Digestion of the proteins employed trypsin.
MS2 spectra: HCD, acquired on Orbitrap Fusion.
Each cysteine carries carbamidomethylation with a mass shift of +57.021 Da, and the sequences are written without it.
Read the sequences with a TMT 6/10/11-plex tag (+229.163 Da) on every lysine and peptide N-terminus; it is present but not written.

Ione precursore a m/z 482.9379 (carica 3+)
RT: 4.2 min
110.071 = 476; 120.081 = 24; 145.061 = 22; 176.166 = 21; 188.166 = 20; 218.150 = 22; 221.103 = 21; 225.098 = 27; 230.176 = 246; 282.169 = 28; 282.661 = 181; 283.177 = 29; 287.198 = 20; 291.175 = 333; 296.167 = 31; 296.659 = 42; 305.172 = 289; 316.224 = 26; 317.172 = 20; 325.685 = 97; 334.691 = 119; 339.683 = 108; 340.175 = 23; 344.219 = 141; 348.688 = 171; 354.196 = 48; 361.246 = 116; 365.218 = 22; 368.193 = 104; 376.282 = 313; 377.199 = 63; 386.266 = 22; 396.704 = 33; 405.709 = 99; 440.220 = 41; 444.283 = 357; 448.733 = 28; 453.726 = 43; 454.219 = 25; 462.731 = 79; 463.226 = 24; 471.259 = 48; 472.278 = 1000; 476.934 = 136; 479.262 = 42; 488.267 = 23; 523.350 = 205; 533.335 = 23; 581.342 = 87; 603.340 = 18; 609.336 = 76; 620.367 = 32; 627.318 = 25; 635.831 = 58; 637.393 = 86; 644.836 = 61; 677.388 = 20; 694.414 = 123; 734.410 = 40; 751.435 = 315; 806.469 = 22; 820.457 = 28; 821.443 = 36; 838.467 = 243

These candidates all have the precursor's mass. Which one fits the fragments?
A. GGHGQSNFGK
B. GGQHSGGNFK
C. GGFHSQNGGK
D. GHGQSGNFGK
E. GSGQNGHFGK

Final answer: B, GGQHSGGNFK. Match counts for b and y ions: 4 for A, 15 for B, 2 for C, 8 for D and 1 for E.

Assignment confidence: 99%
Peak identities:
y1: 376.28
y2: 523.35
y3: 637.39
y4: 694.41
y5: 751.44
y6: 838.47
y7^2: 488.27
b1: 287.20
b2: 344.22
b3: 472.28
b4: 609.34
b4^2: 305.17
b5^2: 348.69
b6^2: 377.20
b7^2: 405.71
b8^2: 462.73
y3-NH3: 620.37
y4-NH3: 677.39
y5-NH3: 734.41
y6-H2O: 820.46
y6-NH3: 821.44
y7-H2O^2: 479.26
b4-H2O^2: 296.17
b4-NH3^2: 296.66
b5-H2O^2: 339.68
b5-NH3^2: 340.18
b6-H2O^2: 368.19
b7-H2O^2: 396.70
b8-H2O^2: 453.73
b8-NH3^2: 454.22
a2: 316.22
a3: 444.28
a4: 581.34
p-H2O^3: 476.93
internal SG: 145.06
internal HS: 225.10
imm. H: 110.07
imm. F: 120.08